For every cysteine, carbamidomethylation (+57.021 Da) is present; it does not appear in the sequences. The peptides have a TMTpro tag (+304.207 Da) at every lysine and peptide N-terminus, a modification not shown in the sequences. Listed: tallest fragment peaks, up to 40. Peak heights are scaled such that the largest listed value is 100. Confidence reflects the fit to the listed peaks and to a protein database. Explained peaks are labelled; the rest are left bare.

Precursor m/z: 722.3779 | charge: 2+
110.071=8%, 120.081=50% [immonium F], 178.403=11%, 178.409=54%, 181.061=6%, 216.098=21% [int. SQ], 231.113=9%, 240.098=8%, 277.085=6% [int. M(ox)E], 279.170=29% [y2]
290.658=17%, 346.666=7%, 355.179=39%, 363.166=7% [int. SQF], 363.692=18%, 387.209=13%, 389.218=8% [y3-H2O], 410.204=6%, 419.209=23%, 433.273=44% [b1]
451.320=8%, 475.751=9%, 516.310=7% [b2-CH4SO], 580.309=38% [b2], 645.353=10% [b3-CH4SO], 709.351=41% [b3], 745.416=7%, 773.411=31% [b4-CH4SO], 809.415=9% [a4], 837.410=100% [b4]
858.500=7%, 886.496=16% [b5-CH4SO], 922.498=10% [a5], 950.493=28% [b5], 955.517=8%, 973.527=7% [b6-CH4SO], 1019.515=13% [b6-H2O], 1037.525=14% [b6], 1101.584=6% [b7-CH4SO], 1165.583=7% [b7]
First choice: QM(ox)EQISQFL (99%)
Modifications: oxidation on M2
Elemental formula: C57[13C]7H103N13[15N]2O20S
Mass error: +0.9 ppm
Bonds covered: 7 of 8
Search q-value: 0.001
Specificity: one end was not made by the enzyme

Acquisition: The specimen is from Homo sapiens. Enzymatic digestion was performed using trypsin. Peptides were fragmented with HCD and the spectra were recorded on Orbitrap Fusion Lumos.